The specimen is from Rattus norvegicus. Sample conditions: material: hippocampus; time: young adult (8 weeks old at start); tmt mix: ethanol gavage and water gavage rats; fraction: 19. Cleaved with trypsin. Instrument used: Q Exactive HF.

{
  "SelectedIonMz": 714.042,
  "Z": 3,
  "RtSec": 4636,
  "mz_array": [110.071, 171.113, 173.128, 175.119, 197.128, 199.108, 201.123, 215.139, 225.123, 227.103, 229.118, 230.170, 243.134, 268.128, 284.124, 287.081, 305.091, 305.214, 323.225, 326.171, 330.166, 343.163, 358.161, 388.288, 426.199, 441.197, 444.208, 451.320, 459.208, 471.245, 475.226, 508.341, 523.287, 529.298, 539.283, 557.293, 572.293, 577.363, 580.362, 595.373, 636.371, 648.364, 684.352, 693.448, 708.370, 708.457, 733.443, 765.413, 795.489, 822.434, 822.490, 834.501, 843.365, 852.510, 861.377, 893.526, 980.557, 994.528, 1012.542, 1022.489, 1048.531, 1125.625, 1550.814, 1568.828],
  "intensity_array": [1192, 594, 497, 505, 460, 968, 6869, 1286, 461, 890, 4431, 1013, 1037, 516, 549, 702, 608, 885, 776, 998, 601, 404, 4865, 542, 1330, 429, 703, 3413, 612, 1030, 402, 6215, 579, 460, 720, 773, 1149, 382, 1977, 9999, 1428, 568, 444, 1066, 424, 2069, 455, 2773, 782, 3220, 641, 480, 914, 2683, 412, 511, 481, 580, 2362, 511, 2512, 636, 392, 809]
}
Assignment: DLELTPTSGTLC(cam)GSLSGK(tmtpro)
Probability: 0.99
Modified residues: carbamidomethylation on C12 and a TMTpro tag on K18; Formula: C84[13C]7H155N21[15N]2O33S; Calculated monoisotopic mass: 2139.1054 Da; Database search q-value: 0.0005; Protein: MAGUK p55 subfamily member 2 (Mpp2, D3ZAA9); Residues: 299-316; Taxon: Rattus norvegicus; Neutral mass: 2139.104 Da
Fragment annotation:
mz,ion
171.113,internal TP-CO
197.128,internal LT-H2O
199.108,internal TP
201.123,a2
215.139,internal LT
225.123,internal LE-H2O
229.118,b2
243.134,internal LE
287.081,internal C(cam)GS-H2O
305.091,internal C(cam)GS
305.214,cleaved tag
330.166,a3
343.163,internal PTSG
358.161,b3
444.208,internal PTSGT
451.320,y1
471.245,b4
508.341,y2
557.293,internal PTSGTL
572.293,b5
577.363,y3-H2O
595.373,y3
708.370,precursor-NH3^3
708.457,y4
795.489,y5
834.501,y6-H2O
852.510,y6
994.528,y7-H2O
1012.542,y7
1125.625,y8
1550.814,y13-H2O
1568.828,y13